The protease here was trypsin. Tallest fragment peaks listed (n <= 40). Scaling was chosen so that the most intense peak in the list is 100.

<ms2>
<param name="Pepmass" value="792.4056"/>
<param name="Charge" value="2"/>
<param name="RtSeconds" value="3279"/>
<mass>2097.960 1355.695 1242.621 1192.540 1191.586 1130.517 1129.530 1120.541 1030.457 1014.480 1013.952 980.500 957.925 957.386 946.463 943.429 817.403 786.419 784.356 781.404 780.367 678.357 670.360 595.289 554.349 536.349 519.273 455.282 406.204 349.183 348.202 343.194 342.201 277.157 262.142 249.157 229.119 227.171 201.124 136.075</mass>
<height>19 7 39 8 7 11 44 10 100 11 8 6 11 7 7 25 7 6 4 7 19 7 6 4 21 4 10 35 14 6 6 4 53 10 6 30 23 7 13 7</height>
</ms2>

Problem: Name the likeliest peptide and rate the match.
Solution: DIILVSYC[+57.0215]TLGSSR
Assignment confidence: almost certain, 99%
Not ruled out: none

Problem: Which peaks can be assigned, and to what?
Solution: imm(Y) at 136.08 | a2 at 201.12 | b2 at 229.12 | b3 at 342.20 | y3 at 349.18 | y4 at 406.20 | b4 at 455.28 | b5-H2O at 536.35 | b5 at 554.35 | y12²⁺ at 678.36 | y7 at 780.37 | y8 at 943.43 | b8-H2O at 946.46 | y9 at 1030.46 | y10 at 1129.53 | y11 at 1242.62 | y12 at 1355.70

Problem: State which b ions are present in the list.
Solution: b2, b3, b4 and b5.

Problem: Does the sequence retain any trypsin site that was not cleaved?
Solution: Missed sites: 0.

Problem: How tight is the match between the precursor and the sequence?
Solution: We calculate m/z 792.4085, so the error is -3.7 ppm.